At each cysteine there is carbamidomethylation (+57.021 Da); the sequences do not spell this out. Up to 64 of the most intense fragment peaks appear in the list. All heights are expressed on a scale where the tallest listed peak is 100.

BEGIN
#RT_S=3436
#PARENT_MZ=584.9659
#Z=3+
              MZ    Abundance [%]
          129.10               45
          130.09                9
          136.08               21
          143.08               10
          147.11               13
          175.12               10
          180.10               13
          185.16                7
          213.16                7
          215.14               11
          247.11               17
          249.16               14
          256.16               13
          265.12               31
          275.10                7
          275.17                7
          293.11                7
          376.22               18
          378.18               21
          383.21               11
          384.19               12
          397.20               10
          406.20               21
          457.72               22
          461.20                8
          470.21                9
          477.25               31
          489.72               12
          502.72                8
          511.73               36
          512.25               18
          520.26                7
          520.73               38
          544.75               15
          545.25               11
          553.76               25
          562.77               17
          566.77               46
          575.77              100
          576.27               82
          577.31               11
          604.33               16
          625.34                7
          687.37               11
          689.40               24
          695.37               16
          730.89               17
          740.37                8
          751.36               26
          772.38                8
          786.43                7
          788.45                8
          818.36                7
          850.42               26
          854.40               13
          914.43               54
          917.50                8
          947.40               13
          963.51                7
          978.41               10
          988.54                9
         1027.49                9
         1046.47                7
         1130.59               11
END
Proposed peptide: EYASGEKAEVIVVCAK, probability 99%
Mods: only the fixed ones
Formula: C76H125N19O26S
Theoretical neutral mass: 1751.8764 Da
Protein: Ribosome-binding ATPase YchF (ychF, A0ABN3ZF30)
Organism: Bacillus atrophaeus
Residues whose order the peaks leave open: E1-Y2, S4-K7, A8-V10, I11-V12, C14-A15
Explained peaks: 129.10 = y1-H2O, 130.09 = y1-NH3, 136.08 = imm(Y), 147.11 = y1, 265.12 = a2, 275.10 = b2-H2O, 293.11 = b2, 378.18 = y3, 477.25 = y4, 689.40 = y6, 695.37 = y13²⁺, 730.89 = y14²⁺, 818.36 = b8-H2O, 947.40 = b9-H2O, 988.54 = y9, 1046.47 = b10-H2O
Probable second peptide in the scan: AAIYM[+15.9949]DITQK/2 at m/z 585.30, with 143.08 = b2, 256.16 = b3, 275.17 = y2, 376.22 = y3, 604.33 = y5, 751.36 = y6, 914.43 = y7

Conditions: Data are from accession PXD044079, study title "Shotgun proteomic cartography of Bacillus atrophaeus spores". Biological source: Bacillus atrophaeus ATCC 9372. Conditions of this sample: strain: ATCC 9372; material: spores; extract: SDS-PAGE single band, trypsin digest. Proteolytic enzyme: trypsin. Recorded on Q Exactive HF.